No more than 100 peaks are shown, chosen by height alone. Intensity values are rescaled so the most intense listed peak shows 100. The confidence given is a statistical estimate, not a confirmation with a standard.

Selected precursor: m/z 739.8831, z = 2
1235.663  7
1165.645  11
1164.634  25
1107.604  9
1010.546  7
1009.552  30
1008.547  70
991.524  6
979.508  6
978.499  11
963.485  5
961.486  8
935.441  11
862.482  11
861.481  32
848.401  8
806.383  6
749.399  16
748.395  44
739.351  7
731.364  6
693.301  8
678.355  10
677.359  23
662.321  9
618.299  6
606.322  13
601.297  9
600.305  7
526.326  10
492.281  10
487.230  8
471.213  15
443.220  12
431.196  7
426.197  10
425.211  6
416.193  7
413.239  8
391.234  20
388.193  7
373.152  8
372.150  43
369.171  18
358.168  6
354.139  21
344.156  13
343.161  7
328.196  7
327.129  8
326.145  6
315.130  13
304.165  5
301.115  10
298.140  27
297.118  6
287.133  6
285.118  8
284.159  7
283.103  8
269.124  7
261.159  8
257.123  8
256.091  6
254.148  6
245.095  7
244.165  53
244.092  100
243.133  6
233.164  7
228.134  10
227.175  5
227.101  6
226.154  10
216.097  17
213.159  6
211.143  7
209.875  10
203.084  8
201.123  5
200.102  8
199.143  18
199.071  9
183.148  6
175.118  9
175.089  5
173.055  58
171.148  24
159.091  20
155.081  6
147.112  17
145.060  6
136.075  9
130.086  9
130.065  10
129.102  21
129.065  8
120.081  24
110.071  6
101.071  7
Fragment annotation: b(3) (244.092), y(9) (1008.547), b(2) (173.055), y(2) (244.165), y(7) (748.395), b(5) (372.150), y(8) (861.481), y(9) 13C (1009.552), y(11) (1164.634), imm F (120.081), y(6) (677.359), y(1)-H2O (129.102), b(5)-H2O (354.139), y(3) (391.234), y(1) (147.112), a(3) (216.097), y(7) 13C (749.399), b(6) (471.213), b(4) (315.130), y(5) (606.322), a(5) (344.156), a(6) (443.220), y(8) 13C (862.482), y(11) 13C (1165.645), y(4) (492.281), int(AGV) (228.134), y(2)-H2O (226.154), y(1)-NH3 (130.086), int(AAN) (257.123), int(GA) (129.065), b(5) 13C (373.152), int(GAA) (200.102), int(FL) (261.159), int(FL-CO) (233.164), y(12) (1235.663), int(GA-CO) (101.071), b(3) 13C (245.095), a(2) (145.060), y(9)-NH3 (991.524), int(AANT) (358.168), b(4)-H2O (297.118), b(8) (731.364), a(4) (287.133), int(GVF) (304.165)
Sequence: DGAAGVFLAANTFPK
Reliability: very strong
Could also be: none
Formula: C68H103N17O20
Calculated mass: 1477.7565 Da
Explained intensity: 64%
Precursor neutral mass: 1477.752 Da
Residues whose order the peaks leave open: D1-G2

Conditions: Proteins were proteolysed with trypsin. Instrument used: Q Exactive HF.